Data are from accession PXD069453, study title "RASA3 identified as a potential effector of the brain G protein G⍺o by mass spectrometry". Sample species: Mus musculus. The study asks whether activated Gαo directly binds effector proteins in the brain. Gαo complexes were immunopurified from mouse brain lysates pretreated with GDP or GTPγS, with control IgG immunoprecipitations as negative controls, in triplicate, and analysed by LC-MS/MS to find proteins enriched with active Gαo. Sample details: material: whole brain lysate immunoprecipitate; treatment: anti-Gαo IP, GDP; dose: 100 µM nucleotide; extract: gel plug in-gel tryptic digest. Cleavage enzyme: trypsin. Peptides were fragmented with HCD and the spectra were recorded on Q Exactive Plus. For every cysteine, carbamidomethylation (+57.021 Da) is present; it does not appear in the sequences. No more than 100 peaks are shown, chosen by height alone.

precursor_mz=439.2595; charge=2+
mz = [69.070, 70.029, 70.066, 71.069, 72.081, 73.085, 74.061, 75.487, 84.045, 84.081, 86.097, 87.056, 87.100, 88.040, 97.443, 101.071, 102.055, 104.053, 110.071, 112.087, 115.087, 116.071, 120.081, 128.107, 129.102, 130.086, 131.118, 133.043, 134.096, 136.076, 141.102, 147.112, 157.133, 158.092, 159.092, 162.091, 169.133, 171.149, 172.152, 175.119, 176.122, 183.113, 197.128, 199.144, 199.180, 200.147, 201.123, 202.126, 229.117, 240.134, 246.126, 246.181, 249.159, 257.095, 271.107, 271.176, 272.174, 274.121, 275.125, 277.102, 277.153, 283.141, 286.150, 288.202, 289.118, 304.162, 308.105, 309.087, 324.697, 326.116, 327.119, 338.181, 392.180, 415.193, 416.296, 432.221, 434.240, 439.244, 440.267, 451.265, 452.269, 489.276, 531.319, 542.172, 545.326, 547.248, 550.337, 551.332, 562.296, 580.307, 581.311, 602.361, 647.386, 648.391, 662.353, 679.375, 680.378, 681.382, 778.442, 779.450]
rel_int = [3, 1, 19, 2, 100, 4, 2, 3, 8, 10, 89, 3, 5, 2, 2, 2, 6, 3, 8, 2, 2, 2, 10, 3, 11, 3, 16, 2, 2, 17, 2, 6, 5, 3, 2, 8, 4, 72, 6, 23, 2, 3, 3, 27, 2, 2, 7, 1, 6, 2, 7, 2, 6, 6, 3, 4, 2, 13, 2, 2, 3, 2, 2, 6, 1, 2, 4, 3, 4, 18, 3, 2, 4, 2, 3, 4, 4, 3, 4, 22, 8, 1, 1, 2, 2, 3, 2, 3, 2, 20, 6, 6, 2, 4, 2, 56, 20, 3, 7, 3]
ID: VVVEYLR (prob. 99%)
Mods: none; Formula: C41H68N10O11; Theoretical neutral mass: 876.5069 Da; Precursor mass error: -2.8 ppm; Matched intensity: 68%; Backbone bonds with an ion: 6 of 6; From protein: Exocyst complex component 3 (Exoc3, Q6KAR6); Neutral mass: 876.504 Da; Order not shown by the fragments: none
Peak labels:
72.081: V immonium
73.085: V immonium isotope
84.045: E-H2O immonium
86.097: L/I immonium
87.100: L/I immonium isotope
102.055: E immonium
112.087: R-NH3 immonium
136.076: Y immonium
158.092: y1-NH3
171.149: a2
172.152: a2 isotope
175.119: y1
176.122: y1 isotope
199.144: b2
200.147: b2 isotope
201.123: internal VE-CO
202.126: internal VE-CO isotope
229.117: internal VE
249.159: internal YL-CO
271.176: y2-NH3
277.153: internal YL
288.202: y2
392.180: internal VEY
434.240: y3-NH3
451.265: y3
452.269: y3 isotope
562.296: y4-H2O
580.307: y4
581.311: y4 isotope
662.353: y5-NH3
679.375: y5
680.378: y5 isotope
681.382: y5 2nd isotope
778.442: y6
779.450: y6 isotope